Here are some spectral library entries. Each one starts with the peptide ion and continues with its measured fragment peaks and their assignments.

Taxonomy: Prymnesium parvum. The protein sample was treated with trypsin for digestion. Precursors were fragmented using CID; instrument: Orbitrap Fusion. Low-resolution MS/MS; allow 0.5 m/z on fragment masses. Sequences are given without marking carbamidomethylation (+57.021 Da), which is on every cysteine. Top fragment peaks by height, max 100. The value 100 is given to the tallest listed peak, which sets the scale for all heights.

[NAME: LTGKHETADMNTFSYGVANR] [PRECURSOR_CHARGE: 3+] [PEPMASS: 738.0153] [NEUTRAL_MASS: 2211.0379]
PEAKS
277.1; 15
339.1; 16
345.4; 25
346.1; 15
347.2; 14
360.3; 28 "y3"
360.9; 14
373.2; 28
379.2; 20
432.2; 15
450.5; 16
457.4; 18
464.2; 16
501.1; 17
502.8; 17
516.2; 39 "y5"
516.6; 15
518.7; 25
520.1; 15
543.0; 16 "b10^2"
581.4; 14
591.4; 28
594.4; 14
599.1; 14
613.5; 36
615.9; 32
618.3; 15
624.3; 14
641.4; 25
646.3; 19
650.6; 19 "b12^2"
659.4; 25
662.2; 22
663.1; 14
665.5; 14
671.3; 34
675.3; 14
676.0; 16
676.3; 14
676.8; 23
677.9; 14
679.3; 50 "y6"
684.2; 23
687.3; 27
688.4; 49
688.7; 18
689.8; 17
691.8; 29
693.9; 14
694.9; 29
699.3; 16
701.3; 19
701.8; 15
705.9; 24
706.4; 17
710.7; 17
714.5; 22
718.3; 21
719.4; 74
719.7; 64
720.4; 16
721.9; 20
723.8; 16 "b13^2 or y13^2"
724.6; 18
725.9; 25
726.4; 25
728.1; 14
728.7; 100
729.1; 23
729.6; 18
732.2; 38 "prec-H2O^3"
743.0; 14
755.9; 28
758.8; 20
766.4; 87 "y7"
767.3; 21
771.4; 25
789.2; 22
792.2; 17
799.3; 16
814.4; 24
838.5; 24 "b8 or y15^2"
873.5; 16
877.8; 37 "b16^2"
878.6; 26
911.4; 49
912.4; 16
913.5; 50 "y8"
927.4; 20
948.4; 19
961.9; 20
971.0; 67 "y17^2"
971.3; 35
983.0; 23
983.4; 39
988.5; 18
1019.6; 15 "b19^2"
1020.6; 16
1024.1; 15
1050.1; 18 "y19^2"
Probability: 99%

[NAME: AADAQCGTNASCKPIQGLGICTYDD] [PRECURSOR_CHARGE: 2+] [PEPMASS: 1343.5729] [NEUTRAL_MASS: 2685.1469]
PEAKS
389.3; 28
504.2; 14
550.4; 16
577.2; 39
591.2; 20
624.3; 16
630.3; 18
673.1; 65 "y5"
713.5; 24
747.2; 31 "a8"
765.3; 14
766.8; 19
773.5; 15
785.6; 18
792.3; 25
818.3; 14
828.4; 23
853.5; 20
854.6; 26
924.4; 23
928.4; 14
929.2; 22
956.3; 29 "y8"
960.5; 62 "b10"
991.7; 26
1001.5; 25
1013.5; 35 "y9"
1022.6; 20
1032.8; 14
1043.3; 17
1071.6; 18
1083.5; 15
1141.4; 16 "y10"
1147.0; 25
1154.4; 15
1189.2; 26
1190.3; 17
1193.7; 17
1197.1; 16
1207.3; 22 "b12"
1214.8; 14
1215.1; 14 "y22^2"
1227.6; 16
1241.5; 24
1247.8; 15
1249.8; 20
1271.4; 19
1276.9; 14
1277.6; 50
1279.5; 25
1283.1; 30
1284.5; 17
1299.4; 77
1300.9; 67
1307.6; 33
1309.4; 14
1319.4; 26
1321.6; 31
1323.6; 52
1325.9; 17
1327.6; 29
1351.6; 30 "y12"
1364.9; 20
1365.4; 32
1406.6; 35
1422.7; 16
1434.6; 16
1458.9; 39
1470.7; 18
1479.7; 45 "y13"
1506.6; 15
1527.5; 18 "b15-H2O"
1545.5; 15
1545.9; 37 "b15"
1546.5; 16
1549.0; 22
1557.5; 17
1575.7; 20
1581.4; 38
1587.3; 20
1588.4; 30
1589.6; 19
1593.6; 32
1634.6; 15
1639.7; 15 "y14"
1673.6; 100 "b16"
1674.0; 17
1674.5; 15
1675.9; 14
1726.9; 73 "y15"
1727.9; 22 "y15+i"
1730.4; 16
1805.0; 25
1815.7; 23
1843.7; 92 "b18"
1844.0; 21
1844.8; 61
1855.0; 15
1881.0; 15
1894.9; 17
Probability: 99%

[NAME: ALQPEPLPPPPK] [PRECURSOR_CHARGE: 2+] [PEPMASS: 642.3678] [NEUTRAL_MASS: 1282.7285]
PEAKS
185.1; 5 "b2"
201.1; 5
229.1; 3
244.1; 2 "y2"
313.2; 22 "b3"
341.0; 3
348.0; 2
391.2; 4
397.2; 4
400.3; 2
410.1; 2 "b4"
413.1; 3
414.3; 2
420.3; 7 "y4-H2O"
421.2; 4
430.2; 43
443.3; 5
444.3; 5
468.2; 3
470.2; 3
471.3; 2
486.3; 5
492.4; 8
500.3; 15
501.3; 8
510.4; 10
516.7; 2
517.8; 3
520.2; 3
527.7; 2
528.1; 10
528.8; 3
535.3; 14 "y5"
539.2; 2 "b5"
541.2; 7
541.9; 5
542.3; 3
548.3; 2
550.4; 13 "y10^2"
557.3; 20
578.3; 2
584.3; 7
585.4; 3
591.2; 3
592.2; 4
593.3; 4
597.3; 4
598.3; 4
598.8; 2
609.3; 3
610.2; 3
614.5; 3
615.0; 4
623.3; 3
623.8; 6
624.3; 19
625.3; 3
626.0; 2
627.4; 3
630.4; 6
631.3; 8 "y6-NH3"
632.3; 9
632.9; 20
633.3; 23 "prec-H2O^2"
633.8; 5
651.4; 3
656.4; 4
669.4; 3
670.3; 4
692.3; 3
709.4; 2
716.4; 4
726.4; 4
727.4; 13 "y7-H2O"
745.2; 3
745.6; 5 "y7"
749.5; 7 "b7"
764.5; 2
782.4; 7
783.3; 3
784.3; 3
789.6; 3
795.5; 2
840.5; 3
841.4; 2
846.4; 3 "b8"
851.5; 3
852.4; 7
853.4; 3
856.8; 3
862.3; 3
943.5; 3 "b9"
953.4; 4
954.4; 6
971.6; 100 "y9"
972.1; 4
1054.5; 2
1055.4; 5
1099.6; 2 "y10"
1137.7; 3 "b11"
Probability: 99%

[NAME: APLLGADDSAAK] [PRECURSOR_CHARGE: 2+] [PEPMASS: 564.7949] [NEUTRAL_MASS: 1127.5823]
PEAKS
169.2; 3 "b2"
183.2; 2
199.2; 2
211.2; 4
227.2; 2
264.2; 2 "b3-H2O"
282.2; 17 "b3"
324.3; 8
339.2; 1
350.3; 1
367.3; 20 "a4"
376.3; 6 "y4"
395.4; 26 "b4"
424.3; 4
452.3; 5 "b5"
480.8; 5 "y10^2"
491.3; 4 "y5"
495.4; 1
523.4; 4 "b6"
529.3; 27 "y11^2"
534.2; 2
542.7; 1
555.2; 1
555.8; 7 "prec-H2O^2"
606.3; 8 "y6"
638.4; 3 "b7"
677.3; 12 "y7"
734.4; 100 "y8"
753.4; 5 "b8"
847.0; 1
847.5; 34 "y9"
852.4; 3
911.5; 1 "b10"
960.5; 16 "y10"
982.5; 2 "b11"
Probability: 99%